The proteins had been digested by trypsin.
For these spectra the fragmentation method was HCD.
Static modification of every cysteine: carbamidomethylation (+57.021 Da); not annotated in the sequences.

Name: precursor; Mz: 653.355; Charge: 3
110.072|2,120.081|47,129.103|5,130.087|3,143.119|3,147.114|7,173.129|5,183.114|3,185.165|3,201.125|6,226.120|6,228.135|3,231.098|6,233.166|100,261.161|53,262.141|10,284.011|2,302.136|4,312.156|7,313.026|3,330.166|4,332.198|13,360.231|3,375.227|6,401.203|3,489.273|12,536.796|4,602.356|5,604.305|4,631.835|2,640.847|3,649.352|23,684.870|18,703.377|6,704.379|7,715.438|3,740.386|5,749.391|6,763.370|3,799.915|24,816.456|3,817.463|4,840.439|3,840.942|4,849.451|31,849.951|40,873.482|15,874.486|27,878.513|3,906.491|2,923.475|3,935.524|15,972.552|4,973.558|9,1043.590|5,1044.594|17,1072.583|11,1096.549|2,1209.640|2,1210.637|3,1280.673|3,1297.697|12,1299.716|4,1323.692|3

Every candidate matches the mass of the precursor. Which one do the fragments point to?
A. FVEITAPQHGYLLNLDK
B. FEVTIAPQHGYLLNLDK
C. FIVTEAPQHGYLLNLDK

C, sequence FIVTEAPQHGYLLNLDK. Matching b and y ions: 13 for A, 13 for B and 17 for C.

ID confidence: secure, 99%
What each peak is:
233.166: a(2)
261.161: b(2)
120.081: immonium F
849.951: y(15)²⁺ isotope
849.451: y(15)²⁺
799.915: y(14)²⁺
649.352: y(11)²⁺
684.870: y(12)²⁺
935.524: y(8)
1297.697: y(11)
489.273: y(4)
1072.583: y(9)
262.141: y(2)
312.156: VTE-H2O internal
147.114: y(1)
201.125: VT internal
375.227: y(3)
226.120: PQ internal
231.098: TE internal
749.391: y(13)²⁺
602.356: y(5)
173.129: VT-CO internal
129.103: y(1)-H2O
840.942: y(15)-NH3²⁺
330.166: VTE internal
536.796: y(9)²⁺
302.136: TEA internal
715.438: y(6)
183.114: VT-H2O internal
401.203: VTEA internal
130.087: y(1)-NH3
228.135: LN internal
360.231: b(3)
1280.673: y(11)-NH3
110.072: immonium H